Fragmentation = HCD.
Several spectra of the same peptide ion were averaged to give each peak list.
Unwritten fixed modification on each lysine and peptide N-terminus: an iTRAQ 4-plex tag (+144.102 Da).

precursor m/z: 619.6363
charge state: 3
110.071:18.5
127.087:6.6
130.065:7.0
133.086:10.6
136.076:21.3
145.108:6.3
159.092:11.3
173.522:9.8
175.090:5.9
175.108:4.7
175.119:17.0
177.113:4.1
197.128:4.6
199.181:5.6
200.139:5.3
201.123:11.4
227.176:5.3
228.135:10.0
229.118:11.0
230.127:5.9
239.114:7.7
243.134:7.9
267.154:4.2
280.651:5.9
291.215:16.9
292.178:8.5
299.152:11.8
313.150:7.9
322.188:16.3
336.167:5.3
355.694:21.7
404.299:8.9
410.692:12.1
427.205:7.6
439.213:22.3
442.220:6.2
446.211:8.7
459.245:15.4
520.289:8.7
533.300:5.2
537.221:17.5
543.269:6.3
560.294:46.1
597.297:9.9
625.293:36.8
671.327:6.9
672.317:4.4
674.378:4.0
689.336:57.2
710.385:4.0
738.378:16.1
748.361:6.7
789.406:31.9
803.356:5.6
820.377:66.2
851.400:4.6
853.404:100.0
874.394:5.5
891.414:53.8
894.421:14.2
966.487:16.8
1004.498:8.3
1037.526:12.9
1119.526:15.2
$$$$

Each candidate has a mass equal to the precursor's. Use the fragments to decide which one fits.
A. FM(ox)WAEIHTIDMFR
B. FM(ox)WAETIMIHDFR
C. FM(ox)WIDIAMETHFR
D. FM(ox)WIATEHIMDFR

Chosen: C (FM(ox)WIDIAMETHFR).

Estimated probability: 98%
Peak labels: 110.071 (H immonium) | 145.108 (whole tag) | 159.092 (W immonium) | 175.119 (y(1)) | 201.123 (internal ID-28) | 229.118 (internal ID) | 230.127 (y(3)(2+)) | 239.114 (internal TH) | 280.651 (y(4)(2+)) | 292.178 (b(1)) | 322.188 (y(2)) | 336.167 (y(5)-18(2+)) | 410.692 (y(6)(2+)) | 439.213 (b(2)) | 442.220 (y(3)-17) | 446.211 (y(7)(2+)) | 459.245 (y(3)) | 543.269 (y(4)-17) | 560.294 (y(4)) | 597.297 (a(3)) | 625.293 (b(3)) | 671.327 (y(5)-18) | 672.317 (y(5)-17) | 674.378 (b(4)-64) | 689.336 (y(5)) | 710.385 (a(4)) | 738.378 (b(4)) | 789.406 (b(5)-64) | 803.356 (y(6)-17) | 820.377 (y(6)) | 853.404 (b(5)) | 874.394 (y(7)-17) | 891.414 (y(7)) | 966.487 (b(6)) | 1004.498 (y(8)) | 1037.526 (b(7)) | 1119.526 (y(9))